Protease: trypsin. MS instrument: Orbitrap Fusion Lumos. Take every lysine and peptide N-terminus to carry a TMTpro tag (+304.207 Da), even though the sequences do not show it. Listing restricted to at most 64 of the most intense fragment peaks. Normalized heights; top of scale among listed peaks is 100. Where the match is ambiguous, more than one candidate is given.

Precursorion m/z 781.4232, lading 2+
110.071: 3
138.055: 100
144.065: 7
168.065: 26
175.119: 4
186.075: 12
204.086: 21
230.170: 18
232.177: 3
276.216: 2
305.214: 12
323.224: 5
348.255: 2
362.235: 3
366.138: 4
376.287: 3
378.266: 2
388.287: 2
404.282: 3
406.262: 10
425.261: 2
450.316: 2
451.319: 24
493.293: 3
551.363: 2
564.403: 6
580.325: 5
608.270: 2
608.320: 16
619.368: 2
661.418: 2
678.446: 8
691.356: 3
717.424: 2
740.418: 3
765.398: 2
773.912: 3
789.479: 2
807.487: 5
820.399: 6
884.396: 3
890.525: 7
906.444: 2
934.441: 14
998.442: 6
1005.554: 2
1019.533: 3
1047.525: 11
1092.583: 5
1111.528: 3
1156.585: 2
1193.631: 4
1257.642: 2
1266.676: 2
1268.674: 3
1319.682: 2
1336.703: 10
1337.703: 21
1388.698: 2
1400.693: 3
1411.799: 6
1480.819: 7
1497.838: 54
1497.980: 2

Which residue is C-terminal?
Residue: lysine (K).

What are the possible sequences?
TSN[Deamidated]M[Oxidation]ENIK, very high

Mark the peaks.
305.214 tag ion | 378.266 a1 | 406.262 b1 | 451.319 y1 | 493.293 b2 | 564.403 y2 | 580.325 a3 | 608.320 b3 | 661.418 y3-NH3 | 678.446 y3 | 691.356 b4-CH4SO | 789.479 y4-H2O | 807.487 y4 | 820.399 b5-CH4SO | 884.396 b5 | 890.525 y5-CH4SO | 934.441 b6-CH4SO | 998.442 b6 | 1005.554 y6-CH4SO | 1047.525 b7-CH4SO | 1092.583 y7-CH4SO | 1111.528 b7 | 1156.585 y7

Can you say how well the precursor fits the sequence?
Error +0.3 ppm vs. calculated m/z 781.4230.

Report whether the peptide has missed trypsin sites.
None.

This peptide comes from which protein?
Histamine N-methyltransferase (Hnmt, Q91VF2), residues 105 to 112.

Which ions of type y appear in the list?
y1, y2, y3, y4 and y7.